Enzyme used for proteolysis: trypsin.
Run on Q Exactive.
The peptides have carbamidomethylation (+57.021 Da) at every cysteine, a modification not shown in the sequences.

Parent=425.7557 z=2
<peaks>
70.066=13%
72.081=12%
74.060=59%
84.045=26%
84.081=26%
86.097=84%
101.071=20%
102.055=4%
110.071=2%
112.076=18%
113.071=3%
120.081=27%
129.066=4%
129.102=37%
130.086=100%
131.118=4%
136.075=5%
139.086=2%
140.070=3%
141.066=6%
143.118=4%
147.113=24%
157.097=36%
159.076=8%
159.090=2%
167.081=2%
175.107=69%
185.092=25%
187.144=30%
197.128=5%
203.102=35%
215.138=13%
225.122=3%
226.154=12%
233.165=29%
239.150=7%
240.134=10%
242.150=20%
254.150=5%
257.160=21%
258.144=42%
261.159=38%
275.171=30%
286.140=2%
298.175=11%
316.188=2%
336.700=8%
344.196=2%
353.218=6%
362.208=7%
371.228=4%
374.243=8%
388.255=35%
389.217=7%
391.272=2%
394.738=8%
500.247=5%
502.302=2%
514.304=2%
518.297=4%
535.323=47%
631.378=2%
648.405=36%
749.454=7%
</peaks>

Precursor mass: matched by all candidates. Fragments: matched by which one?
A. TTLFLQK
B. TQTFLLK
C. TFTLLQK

Answer: A, TTLFLQK. b and y ions with a match: 8 for A, 2 for B and 4 for C.

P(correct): 99%
Identified fragments:
y1-NH3 130.086
immonium L/I 86.097
a2 175.107
a1 74.060
y4 535.323
y2-NH3 258.144
int LF 261.159
y1-H2O 129.102
y5 648.405
y3 388.255
b2 203.102
int TL-CO 187.144
y2 275.171
int LF-CO 233.165
immonium F 120.081
immonium Q-NH3 84.045
immonium K-NH3 84.081
b2-H2O 185.092
y1 147.113
y2-H2O 257.160
immonium Q 101.071
int LQ 242.150
int TL 215.138
b3-H2O 298.175
int LFL 374.243
int TLF 362.208
int FLQ 389.217
y6 749.454
int TL-H2O 197.128
y4-NH3 518.297
y3-NH3 371.228
int LFLQ 502.302
int TLF-H2O 344.196
y5-NH3 631.378
b3 316.188